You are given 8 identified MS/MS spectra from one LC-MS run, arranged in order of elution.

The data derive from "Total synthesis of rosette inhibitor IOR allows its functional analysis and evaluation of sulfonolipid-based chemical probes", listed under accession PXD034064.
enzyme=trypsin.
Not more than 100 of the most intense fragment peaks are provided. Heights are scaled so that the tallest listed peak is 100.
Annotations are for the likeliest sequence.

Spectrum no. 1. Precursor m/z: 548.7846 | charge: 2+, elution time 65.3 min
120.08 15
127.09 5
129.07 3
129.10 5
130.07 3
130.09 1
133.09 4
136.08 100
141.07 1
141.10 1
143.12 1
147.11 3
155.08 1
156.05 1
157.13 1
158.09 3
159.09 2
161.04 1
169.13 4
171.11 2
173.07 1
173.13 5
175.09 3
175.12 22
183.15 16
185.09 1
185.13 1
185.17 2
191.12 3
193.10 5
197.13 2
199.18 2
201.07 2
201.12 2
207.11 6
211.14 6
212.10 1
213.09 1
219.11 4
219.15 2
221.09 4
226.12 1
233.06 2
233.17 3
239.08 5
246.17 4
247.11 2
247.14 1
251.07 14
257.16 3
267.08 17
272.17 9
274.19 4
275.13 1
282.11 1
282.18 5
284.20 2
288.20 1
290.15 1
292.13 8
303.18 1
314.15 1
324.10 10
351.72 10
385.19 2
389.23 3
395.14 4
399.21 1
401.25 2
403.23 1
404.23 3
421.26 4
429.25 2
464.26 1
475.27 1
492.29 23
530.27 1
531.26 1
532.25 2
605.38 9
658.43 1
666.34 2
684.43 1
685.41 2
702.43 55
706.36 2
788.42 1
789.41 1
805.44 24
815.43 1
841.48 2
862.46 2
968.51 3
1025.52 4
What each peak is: 175.12 y1 +R, 274.19 y2 +V, 421.26 y3 +F, 492.29 y4 +A, 605.38 y5 +I, 702.43 y6 +P, 351.72 y6^2, 805.44 y7 +C, 403.23 y7^2, 1025.52 y9 +GY, 129.07 b2 +AG, 292.13 b3 +Y, 395.14 b4 +C, 158.09 y1-NH3, 257.16 y2-NH3, 404.23 y3-NH3, 475.27 y4-NH3, 685.41 y6-NH3, 788.42 y7-NH3, 157.13 int IA-CO, 173.07 int CP-CO, 183.15 int PI-CO, 185.13 int IA, 191.12 int AF-CO, 193.10 int GY-CO, 201.07 int CP, 211.14 int PI, 219.11 int AF, 219.15 int FV-CO, 221.09 int GY, 239.08 int YC-CO, 247.14 int FV, 267.08 int YC, 282.18 int PIA, 314.15 int CPI, 324.10 int GYC, 385.19 int CPIA, 429.25 int PIAF, 120.08 Imm-F, 136.08 Imm-Y
Best hit: AGYCPIAFVR, highly likely, 90%

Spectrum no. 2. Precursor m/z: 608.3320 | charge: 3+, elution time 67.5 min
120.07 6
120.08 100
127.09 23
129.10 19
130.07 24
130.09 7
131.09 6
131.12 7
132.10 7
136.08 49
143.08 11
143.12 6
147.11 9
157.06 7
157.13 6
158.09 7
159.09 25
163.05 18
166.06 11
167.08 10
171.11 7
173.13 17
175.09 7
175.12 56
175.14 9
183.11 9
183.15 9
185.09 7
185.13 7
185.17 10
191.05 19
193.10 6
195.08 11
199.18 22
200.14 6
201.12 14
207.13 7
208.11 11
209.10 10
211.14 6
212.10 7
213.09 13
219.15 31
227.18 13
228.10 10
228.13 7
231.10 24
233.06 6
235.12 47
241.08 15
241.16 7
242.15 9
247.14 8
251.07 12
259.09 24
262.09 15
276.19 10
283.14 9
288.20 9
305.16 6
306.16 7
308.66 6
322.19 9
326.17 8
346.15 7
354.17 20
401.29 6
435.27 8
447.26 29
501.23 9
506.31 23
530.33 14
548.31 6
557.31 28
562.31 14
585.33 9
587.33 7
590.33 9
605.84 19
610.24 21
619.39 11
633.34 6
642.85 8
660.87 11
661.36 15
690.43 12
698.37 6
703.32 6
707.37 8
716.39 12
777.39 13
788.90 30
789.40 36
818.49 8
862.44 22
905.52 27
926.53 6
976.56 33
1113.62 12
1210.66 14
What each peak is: 175.12 y1 +R, 322.19 y2 +F, 435.27 y3 +I, 506.31 y4 +A, 619.39 y5 +L, 690.43 y6 +A, 818.49 y7 +Q, 905.52 y8 +S, 976.56 y9 +A, 1113.62 y10 +H, 557.31 y10^2, 1210.66 y11 +P, 605.84 y11^2, 259.09 b2 +EE, 158.09 y1-NH3, 305.16 y2-NH3, 548.31 y10-H2O^2, 660.87 y12-H2O^2, 661.36 y12-NH3^2, 241.08 b2-H2O, 354.17 b3-H2O, 231.10 a2, 306.16 int PHA, 120.08 Imm-F
Best hit: EELLQPHASQALAIFR, almost certain, 99%
Cleavages seen: 12 of 15

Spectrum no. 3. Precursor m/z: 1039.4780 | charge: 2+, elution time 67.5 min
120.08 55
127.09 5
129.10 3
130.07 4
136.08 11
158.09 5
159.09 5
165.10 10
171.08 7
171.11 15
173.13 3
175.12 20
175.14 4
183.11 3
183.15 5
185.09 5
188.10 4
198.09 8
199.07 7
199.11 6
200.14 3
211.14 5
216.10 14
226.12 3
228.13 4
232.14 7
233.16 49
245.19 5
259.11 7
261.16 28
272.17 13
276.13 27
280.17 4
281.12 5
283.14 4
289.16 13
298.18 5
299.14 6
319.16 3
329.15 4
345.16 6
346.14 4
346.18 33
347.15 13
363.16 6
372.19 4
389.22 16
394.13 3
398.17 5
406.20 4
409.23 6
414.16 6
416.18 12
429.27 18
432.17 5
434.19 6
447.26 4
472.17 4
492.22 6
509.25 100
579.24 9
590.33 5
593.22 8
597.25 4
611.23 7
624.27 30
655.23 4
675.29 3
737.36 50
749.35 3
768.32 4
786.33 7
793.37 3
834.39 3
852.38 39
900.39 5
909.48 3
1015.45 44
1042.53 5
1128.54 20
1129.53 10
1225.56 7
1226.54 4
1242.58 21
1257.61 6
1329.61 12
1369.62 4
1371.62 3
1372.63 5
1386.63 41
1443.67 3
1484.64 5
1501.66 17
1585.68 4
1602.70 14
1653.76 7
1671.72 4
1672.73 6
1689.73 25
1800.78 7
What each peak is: 175.12 y1 +R, 232.14 y2 +G, 289.16 y3 +G, 346.18 y4 +G, 509.25 y5 +Y, 624.27 y6 +D, 737.36 y7 +L, 852.38 y8 +D, 1015.45 y9 +Y, 1128.54 y10 +L, 1242.58 y11 +N, 1329.61 y12 +S, 1386.63 y13 +G, 1501.66 y14 +D, 1602.70 y15 +T, 1689.73 y16 +S, 261.16 b2 +IF, 389.22 b3 +Q, 749.35 b7, 158.09 y1-NH3, 492.22 y5-NH3, 1225.56 y11-NH3, 1484.64 y14-NH3, 1585.68 y15-NH3, 1671.72 y16-H2O, 1800.78 y17-NH3, 900.39 y17-H2O^2, 675.29 b6-NH3, 233.16 a2, 188.10 int QS-CO, 198.09 int QS-H2O, 200.14 int NL-CO, 216.10 int QS, 228.13 int NL, 276.13 int FQ, 345.16 int FQS-H2O, 363.16 int FQS, 372.19 int GSNL, 432.17 int QSTD, 120.08 Imm-F, 136.08 Imm-Y, 1672.73 y16-H2O iso1
Best hit: IFQSTDGSNLYDLDYGGGR, almost certain, 99%
Cleavages seen: 17 of 18

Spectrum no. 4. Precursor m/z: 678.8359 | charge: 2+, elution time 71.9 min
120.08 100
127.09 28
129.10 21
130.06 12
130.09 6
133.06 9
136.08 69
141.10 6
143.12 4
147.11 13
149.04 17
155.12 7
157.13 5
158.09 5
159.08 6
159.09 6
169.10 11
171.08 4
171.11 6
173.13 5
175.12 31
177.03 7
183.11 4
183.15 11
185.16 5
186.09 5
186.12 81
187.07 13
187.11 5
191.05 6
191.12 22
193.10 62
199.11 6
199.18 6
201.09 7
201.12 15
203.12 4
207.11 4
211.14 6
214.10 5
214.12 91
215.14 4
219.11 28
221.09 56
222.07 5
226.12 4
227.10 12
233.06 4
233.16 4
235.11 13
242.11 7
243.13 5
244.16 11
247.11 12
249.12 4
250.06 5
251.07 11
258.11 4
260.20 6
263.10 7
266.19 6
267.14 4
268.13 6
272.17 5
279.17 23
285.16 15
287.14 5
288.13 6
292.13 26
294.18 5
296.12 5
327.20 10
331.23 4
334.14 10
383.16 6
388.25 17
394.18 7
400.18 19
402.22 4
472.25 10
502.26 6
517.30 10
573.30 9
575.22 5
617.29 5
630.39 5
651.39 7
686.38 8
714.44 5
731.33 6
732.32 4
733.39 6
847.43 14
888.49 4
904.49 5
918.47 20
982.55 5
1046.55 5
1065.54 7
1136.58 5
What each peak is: 147.11 y1 +K, 260.20 y2 +L, 331.23 y3 +A, 388.25 y4 +G, 517.30 y5 +E, 630.39 y6 +L, 733.39 y7 +C, 847.43 y8 +N, 918.47 y9 +A, 1065.54 y10 +F, 1136.58 y11 +A, 221.09 b2 +GY, 292.13 b3 +A, 129.10 y1-H2O, 130.09 y1-NH3, 193.10 a2, 258.11 int EGA, 120.08 Imm-F, 136.08 Imm-Y
Best hit: GYAFANCLEGALK, highly likely, 90%

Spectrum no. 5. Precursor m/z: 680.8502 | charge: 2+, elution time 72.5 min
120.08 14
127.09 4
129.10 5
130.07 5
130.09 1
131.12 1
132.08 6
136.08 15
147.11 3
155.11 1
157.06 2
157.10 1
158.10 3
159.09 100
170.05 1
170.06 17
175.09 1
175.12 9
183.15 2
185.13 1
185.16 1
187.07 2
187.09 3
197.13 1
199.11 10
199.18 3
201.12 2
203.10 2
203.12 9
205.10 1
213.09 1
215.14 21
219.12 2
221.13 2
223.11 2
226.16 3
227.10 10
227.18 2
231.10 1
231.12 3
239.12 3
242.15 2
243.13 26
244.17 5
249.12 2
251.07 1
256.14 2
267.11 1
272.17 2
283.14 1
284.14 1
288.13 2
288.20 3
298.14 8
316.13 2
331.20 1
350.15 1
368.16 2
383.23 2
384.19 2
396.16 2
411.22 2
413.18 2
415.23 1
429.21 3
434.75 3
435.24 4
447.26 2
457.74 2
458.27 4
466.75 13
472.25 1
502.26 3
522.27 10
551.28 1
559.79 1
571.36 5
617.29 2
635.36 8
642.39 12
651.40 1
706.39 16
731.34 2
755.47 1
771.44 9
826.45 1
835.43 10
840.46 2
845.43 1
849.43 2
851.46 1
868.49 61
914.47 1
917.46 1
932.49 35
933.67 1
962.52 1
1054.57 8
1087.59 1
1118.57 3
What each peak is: 175.12 y1 +R, 288.20 y2 +L, 522.27 y4 +SM(ox), 635.36 y5 +I, 706.39 y6 +A, 835.43 y7 +E, 932.49 y8 +P, 466.75 y8^2, 1118.57 y9 +W, 559.79 y9^2, 243.13 b2 +IE, 429.21 b3 +W, 458.27 y4-CH4SO, 571.36 y5-CH4SO, 642.39 y6-CH4SO, 771.44 y7-CH4SO, 868.49 y8-CH4SO, 914.47 y8-H2O, 434.75 y8-CH4SO^2, 457.74 y8-H2O^2, 1054.57 y9-CH4SO, 551.28 y9-NH3^2, 215.14 a2, 185.13 int AI, 199.11 int PE-CO, 201.12 int IS, 227.10 int PE, 256.14 int WP-CO, 284.14 int WP, 288.13 int EW-CO, 316.13 int EW, 411.22 int PEAI, 413.18 int EWP, 159.09 Imm-W
Best hit: IEWPEAISM(ox)LR, almost certain, 99%
Cleavages seen: 8 of 10

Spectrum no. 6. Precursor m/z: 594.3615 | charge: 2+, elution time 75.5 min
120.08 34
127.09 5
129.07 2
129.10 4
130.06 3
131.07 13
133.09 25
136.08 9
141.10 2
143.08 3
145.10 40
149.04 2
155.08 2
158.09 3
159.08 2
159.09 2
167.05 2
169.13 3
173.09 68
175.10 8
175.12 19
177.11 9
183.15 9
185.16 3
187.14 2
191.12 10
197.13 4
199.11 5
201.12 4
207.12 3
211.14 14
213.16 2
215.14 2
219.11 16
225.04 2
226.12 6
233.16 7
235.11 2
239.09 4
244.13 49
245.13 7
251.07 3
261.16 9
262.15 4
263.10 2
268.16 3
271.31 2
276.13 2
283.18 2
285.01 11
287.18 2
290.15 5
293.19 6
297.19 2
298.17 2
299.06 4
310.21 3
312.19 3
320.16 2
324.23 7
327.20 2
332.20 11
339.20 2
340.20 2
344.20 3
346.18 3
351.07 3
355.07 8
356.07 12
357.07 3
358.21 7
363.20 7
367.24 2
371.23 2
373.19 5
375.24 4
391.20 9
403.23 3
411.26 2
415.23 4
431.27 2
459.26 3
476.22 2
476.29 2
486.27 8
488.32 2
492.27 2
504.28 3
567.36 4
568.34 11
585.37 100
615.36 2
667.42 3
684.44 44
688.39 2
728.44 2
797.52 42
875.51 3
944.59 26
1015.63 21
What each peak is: 175.12 y1 +R, 262.15 y2 +S, 375.24 y3 +I, 488.32 y4 +I, 585.37 y5 +P, 293.19 y5^2, 684.44 y6 +V, 797.52 y7 +L, 944.59 y8 +F, 1015.63 y9 +A, 173.09 b2 +TA, 244.13 b3 +A, 391.20 b4 +F, 504.28 b5 +L, 158.09 y1-NH3, 358.21 y3-NH3, 567.36 y5-H2O, 568.34 y5-NH3, 667.42 y6-NH3, 155.08 b2-H2O, 226.12 b3-H2O, 373.19 b4-H2O, 486.27 b5-H2O, 145.10 a2, 363.20 a4, 476.29 a5, 169.13 int VP-CO, 183.15 int PI-CO, 185.16 int LV-CO, 191.12 int AF-CO, 197.13 int VP, 201.12 int IS, 211.14 int PI, 213.16 int LV, 219.11 int AF, 233.16 int FL-CO, 261.16 int FL, 290.15 int AAF, 310.21 int LVP, 324.23 int PII, 332.20 int AFL, 403.23 int AAFL, 411.26 int PIIS, 431.27 int AFLV, 120.08 Imm-F
Best hit: TAAFLVPIISR, almost certain, 99%
Cleavages seen: 9 of 10

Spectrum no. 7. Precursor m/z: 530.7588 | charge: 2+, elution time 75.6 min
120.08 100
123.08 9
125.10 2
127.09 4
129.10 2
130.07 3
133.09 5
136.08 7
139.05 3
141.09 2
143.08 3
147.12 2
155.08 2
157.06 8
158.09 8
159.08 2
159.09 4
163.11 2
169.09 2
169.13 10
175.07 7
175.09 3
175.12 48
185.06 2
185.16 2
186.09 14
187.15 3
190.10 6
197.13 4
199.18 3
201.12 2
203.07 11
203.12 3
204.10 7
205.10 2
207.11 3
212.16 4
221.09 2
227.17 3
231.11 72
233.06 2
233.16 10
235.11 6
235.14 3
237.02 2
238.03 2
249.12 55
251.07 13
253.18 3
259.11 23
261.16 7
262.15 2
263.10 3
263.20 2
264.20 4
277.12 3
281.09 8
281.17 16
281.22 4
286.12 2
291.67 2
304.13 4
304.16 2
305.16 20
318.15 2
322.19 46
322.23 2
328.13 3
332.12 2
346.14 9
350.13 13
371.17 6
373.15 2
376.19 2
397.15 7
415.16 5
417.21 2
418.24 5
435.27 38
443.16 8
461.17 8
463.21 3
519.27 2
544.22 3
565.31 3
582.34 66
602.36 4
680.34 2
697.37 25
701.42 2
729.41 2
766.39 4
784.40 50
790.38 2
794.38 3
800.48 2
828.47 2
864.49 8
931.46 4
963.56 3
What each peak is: 175.12 y1 +R, 322.19 y2 +F, 435.27 y3 +L, 582.34 y4 +F, 291.67 y4^2, 697.37 y5 +D, 784.40 y6 +S, 931.46 y7 +F, 277.12 b2 +EF, 158.09 y1-NH3, 305.16 y2-NH3, 418.24 y3-NH3, 565.31 y4-NH3, 680.34 y5-NH3, 766.39 y6-H2O, 259.11 b2-H2O, 346.14 b3-H2O, 461.17 b4-H2O, 249.12 a2, 175.07 int SD-CO, 185.06 int SD-H2O, 203.07 int SD, 207.11 int FS-CO, 233.16 int FL-CO, 235.11 int FS, 261.16 int FL, 263.10 int DF, 332.12 int FSD-H2O, 350.13 int FSD, 376.19 int DFL, 120.08 Imm-F
Best hit: EFSDFLFR, almost certain, 99%
Cleavages seen: 7 of 7

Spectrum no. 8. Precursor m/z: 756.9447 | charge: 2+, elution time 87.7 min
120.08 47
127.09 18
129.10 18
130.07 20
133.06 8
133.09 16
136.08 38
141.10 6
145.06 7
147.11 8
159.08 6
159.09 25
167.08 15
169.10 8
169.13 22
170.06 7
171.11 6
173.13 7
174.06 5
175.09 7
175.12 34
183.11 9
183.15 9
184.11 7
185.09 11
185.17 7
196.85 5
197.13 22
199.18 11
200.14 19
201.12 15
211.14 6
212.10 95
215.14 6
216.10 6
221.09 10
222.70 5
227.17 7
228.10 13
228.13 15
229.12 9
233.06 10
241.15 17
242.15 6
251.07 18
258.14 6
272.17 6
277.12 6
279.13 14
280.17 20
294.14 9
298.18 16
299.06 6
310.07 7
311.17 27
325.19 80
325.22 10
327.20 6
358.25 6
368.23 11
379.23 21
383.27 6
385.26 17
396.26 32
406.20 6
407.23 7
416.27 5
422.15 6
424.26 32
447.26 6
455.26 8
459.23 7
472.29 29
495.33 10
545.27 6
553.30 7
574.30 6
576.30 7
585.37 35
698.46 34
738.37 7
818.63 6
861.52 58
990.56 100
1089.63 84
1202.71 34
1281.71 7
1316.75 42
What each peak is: 175.12 y1 +R, 385.26 y3 +PL, 472.29 y4 +S, 585.37 y5 +I, 698.46 y6 +L, 861.52 y7 +Y, 990.56 y8 +E, 1089.63 y9 +V, 1202.71 y10 +L, 1316.75 y11 +N, 197.13 b2 +VP, 311.17 b3 +N, 424.26 b4 +L, 368.23 y3-NH3, 455.26 y4-NH3, 294.14 b3-NH3, 407.23 b4-NH3, 169.13 a2, 396.26 a4, 167.08 int SP-H2O, 173.13 int IS-CO, 183.11 int IS-H2O, 183.15 int PL-CO, 184.11 int PN-CO, 185.09 int SP, 199.18 int LI-CO, 200.14 int NL-CO, 201.12 int IS, 211.14 int PL, 212.10 int PN, 227.17 int LI, 228.13 int NL, 229.12 int VE, 280.17 int ISP-H2O, 298.18 int ISP, 325.19 int PNL, 327.20 int NLV, 406.20 int EYL, 553.30 int PNLVE, 136.08 Imm-Y
Best hit: VPNLVEYLISPLR, almost certain, 99%
Cleavages seen: 10 of 12